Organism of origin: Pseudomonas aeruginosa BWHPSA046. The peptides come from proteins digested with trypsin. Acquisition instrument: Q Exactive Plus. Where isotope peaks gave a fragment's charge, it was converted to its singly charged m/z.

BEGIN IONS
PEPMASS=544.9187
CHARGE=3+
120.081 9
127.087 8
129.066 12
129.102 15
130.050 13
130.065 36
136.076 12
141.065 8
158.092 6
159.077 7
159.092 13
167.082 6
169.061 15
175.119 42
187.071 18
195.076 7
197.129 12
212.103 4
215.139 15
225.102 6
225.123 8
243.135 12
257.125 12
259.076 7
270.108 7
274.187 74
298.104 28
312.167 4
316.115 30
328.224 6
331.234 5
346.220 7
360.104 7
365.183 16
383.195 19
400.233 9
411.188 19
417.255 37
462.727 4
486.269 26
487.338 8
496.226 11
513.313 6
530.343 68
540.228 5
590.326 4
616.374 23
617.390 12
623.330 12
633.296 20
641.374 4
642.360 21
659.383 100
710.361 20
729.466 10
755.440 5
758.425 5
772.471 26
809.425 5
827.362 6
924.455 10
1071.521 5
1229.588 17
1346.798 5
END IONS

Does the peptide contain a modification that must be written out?
Yes, it is modified: oxidation on M4.

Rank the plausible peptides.
GAQM[+15.9949]GTFDVSHPDVR
ID confidence: 99%

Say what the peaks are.
274.187 (y(2)) | 175.119 (y(1)) | 486.269 (y(4)) | 710.361 (y(6)) | 1229.588 (y(11)) | 129.066 (b(2)) | 257.125 (b(3)) | 623.330 (y(5)) | 924.455 (y(8)) | 120.081 (imm F) | 158.092 (y(1)-NH3) | 809.425 (y(7)) | 1071.521 (y(9)) | 312.167 (y(5)++) | 462.727 (y(8)++)

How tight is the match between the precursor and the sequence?
Since the calculated m/z is 544.9193, the error works out to -1.2 ppm.

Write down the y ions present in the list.
y1, y2, y4, y5, y6, y7, y8, y9 and y11.